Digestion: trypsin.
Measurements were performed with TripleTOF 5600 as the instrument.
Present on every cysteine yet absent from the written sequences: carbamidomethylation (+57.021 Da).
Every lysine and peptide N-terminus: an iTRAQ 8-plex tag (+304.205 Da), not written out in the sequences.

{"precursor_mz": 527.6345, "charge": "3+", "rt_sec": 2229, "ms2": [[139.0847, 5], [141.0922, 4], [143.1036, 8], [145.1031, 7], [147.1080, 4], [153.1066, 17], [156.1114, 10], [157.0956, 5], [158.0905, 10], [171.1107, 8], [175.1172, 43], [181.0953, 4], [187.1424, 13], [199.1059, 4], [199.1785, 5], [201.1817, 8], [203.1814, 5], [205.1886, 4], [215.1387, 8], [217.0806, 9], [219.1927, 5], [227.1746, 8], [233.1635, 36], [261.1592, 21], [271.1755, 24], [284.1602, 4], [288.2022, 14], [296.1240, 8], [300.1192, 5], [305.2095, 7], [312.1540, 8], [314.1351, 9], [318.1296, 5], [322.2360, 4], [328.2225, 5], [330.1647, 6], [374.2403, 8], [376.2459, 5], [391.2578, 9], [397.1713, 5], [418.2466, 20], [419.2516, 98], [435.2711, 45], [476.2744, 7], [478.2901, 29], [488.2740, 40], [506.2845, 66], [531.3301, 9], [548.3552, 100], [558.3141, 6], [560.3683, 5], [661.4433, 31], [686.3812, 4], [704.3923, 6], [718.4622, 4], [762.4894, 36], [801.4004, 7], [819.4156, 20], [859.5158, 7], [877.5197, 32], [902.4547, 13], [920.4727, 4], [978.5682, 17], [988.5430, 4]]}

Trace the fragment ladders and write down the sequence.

The precursor at m/z 527.6345, charge 3+, has a neutral mass of 1579.882 Da.

y series, reading in from the C-terminus, initial value water plus a proton (19.018):
y1 175.1172: +156.0994 = R
y2 288.2022: +113.0850 = L/I
y3 435.2711: +147.0689 = F
y4 548.3552: +113.0841 = L/I
y5 661.4433: +113.0881 = L/I
y6 762.4894: +101.0461 = T
y7 877.5197: +115.0303 = D
y8 978.5682: +101.0485 = T
Whole peptide (MH+) minus the last y ion: 602.32 = residues left unassigned

The b series goes from the N-terminus, and its starting value is a proton (1.007):
b1 419.2516: +418.2443 = N with the terminal +304.21
b2 506.2845: +87.0329 = S
b4 704.3923: +198.1078 = a gap that fits P + T (order open)
b5 819.4156: +115.0233 = D
b6 920.4727: +101.0571 = T

From b 506.2845, y 978.5682 and the neutral mass: 97.04 = P

The peptide in the match is NSPTDTILFIR, at 1579.888 Da by calculation. These steps cannot tell L from I.

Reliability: 99%
Assigned peaks: 158.0905 y1-NH3; 175.1172 y1; 181.0953 int PT-H2O; 187.1424 int TI-CO; 199.1059 int PT; 199.1785 int IL-CO; 215.1387 int TI; 217.0806 int TD; 227.1746 int IL; 233.1635 int LF-CO; 261.1592 int LF; 271.1755 y2-NH3; 288.2022 y2; 296.1240 int PTD-H2O; 300.1192 int TDT-H2O; 312.1540 int DTI-H2O; 314.1351 int PTD; 318.1296 int TDT; 328.2225 int TIL; 330.1647 int DTI; 391.2578 a1; 418.2466 y3-NH3; 419.2516 b1; 435.2711 y3; 478.2901 a2; 488.2740 b2-H2O; 506.2845 b2; 531.3301 y4-NH3; 548.3552 y4; 661.4433 y5; 686.3812 b4-H2O; 704.3923 b4; 762.4894 y6; 801.4004 b5-H2O; 819.4156 b5; 859.5158 y7-H2O; 877.5197 y7; 902.4547 b6-H2O; 920.4727 b6; 978.5682 y8